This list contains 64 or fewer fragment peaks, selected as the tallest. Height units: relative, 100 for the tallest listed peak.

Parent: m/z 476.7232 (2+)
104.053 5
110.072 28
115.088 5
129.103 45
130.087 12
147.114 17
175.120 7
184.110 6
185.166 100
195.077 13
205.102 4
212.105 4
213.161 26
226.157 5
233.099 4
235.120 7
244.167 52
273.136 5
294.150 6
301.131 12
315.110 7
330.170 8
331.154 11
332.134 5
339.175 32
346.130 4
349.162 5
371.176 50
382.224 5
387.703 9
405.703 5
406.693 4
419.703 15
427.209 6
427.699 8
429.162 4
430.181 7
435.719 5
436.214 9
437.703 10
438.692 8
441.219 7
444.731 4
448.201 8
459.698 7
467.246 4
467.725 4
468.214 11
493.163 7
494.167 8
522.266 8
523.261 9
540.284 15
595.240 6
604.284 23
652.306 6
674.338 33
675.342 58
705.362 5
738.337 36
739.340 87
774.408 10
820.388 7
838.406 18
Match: NPHYFM(+15.99)K
Confidence: 99%
Elemental formula: C44H61N11O11S; Error: +4.8 ppm; Share of listed intensity explained: 36%; Bonds covered: 6 of 6; Protein match: Periplasmic oligopeptide-binding protein (DEACI_1014, A0A8S0WWL1); Measured neutral mass: 951.432 Da
Peak labels: 371.18 [y5++], 129.10 [y1-H2O], 339.18 [y5-CH4SO++], 110.07 [Imm-H], 604.28 [y4], 838.41 [y6], 147.11 [y1], 540.28 [y4-CH4SO], 419.70 [y6++], 195.08 [b2-NH3], 130.09 [y1-NH3], 468.21 [parent-NH3++], 331.15 [b3-H2O], 387.70 [y6-CH4SO++], 448.20 [internal-HYF], 441.22 [y3], 294.15 [y2], 595.24 [internal-HYFM(+15.99)], 184.11 [a2], 104.05 [Imm-M], 332.13 [b3-NH3], 349.16 [b3], 212.11 [b2]

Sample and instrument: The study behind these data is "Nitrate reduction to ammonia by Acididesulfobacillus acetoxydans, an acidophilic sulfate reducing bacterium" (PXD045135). This one is from Acididesulfobacillus acetoxydans. Proteins were digested with trypsin. Precursors were fragmented using HCD; instrument: Orbitrap Exploris 480.